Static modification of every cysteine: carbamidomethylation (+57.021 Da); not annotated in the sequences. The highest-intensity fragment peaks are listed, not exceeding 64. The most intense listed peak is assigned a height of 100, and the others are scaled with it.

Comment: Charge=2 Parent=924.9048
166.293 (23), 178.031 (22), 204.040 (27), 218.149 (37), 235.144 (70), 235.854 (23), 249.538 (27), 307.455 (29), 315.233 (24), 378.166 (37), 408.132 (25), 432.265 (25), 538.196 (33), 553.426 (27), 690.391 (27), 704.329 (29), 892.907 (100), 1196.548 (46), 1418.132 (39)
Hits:
  YVDM[+15.9949]QFEDDRQSTAK (fairly confident, 90%)
PTMs: oxidation on M4
Calculated monoisotopic mass: 1847.7996 Da
Error: -2.5 ppm
Share of listed intensity explained: 52%
Backbone bonds with an ion: 4 of 14
From protein: CarboxypepD_reg-like domain-containing protein (Fjoh_1771, A5FJ21)
Measured neutral mass: 1847.795 Da
Residues whose order the peaks leave open: Y1-D3, M4-Q5, F6-D9, R10-T13, A14-K15
Annotated peaks:
218.149	y2 +AK
690.391	y6
1196.548	y10
378.166	b3 +YVD
235.144	a2
892.907	precursor-CH4SO²⁺
538.196	internal DM[+15.9949]QF

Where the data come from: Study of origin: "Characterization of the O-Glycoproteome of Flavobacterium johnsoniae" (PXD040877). Sample from Flavobacterium johnsoniae UW101. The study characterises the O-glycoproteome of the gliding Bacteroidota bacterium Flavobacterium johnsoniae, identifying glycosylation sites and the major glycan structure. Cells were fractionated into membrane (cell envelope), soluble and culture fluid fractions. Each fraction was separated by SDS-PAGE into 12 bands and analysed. Proteolytic enzyme: trypsin. Spectra from Orbitrap Fusion Lumos.